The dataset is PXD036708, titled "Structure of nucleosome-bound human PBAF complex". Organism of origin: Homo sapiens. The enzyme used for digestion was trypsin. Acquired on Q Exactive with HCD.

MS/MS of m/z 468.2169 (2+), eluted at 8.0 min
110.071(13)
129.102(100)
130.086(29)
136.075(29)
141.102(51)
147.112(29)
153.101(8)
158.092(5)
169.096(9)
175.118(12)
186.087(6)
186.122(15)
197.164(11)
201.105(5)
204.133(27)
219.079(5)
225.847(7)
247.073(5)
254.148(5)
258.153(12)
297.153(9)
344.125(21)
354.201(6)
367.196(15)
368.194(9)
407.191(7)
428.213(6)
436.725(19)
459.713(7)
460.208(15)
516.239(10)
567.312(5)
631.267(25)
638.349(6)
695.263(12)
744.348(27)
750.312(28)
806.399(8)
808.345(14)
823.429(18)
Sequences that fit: {"[+57.0215]-KPMDMEK": 0.45, "K[+57.0215]PMDMEK": 0.35}
Localization is not certain.
Neutral mass: 934.419 Da
What each peak is under the best match: y1-H2O 129.102, y1-NH3 130.086, y1 147.112, y6 750.312, b1 186.122, p-NH3^2 459.713, y3 407.191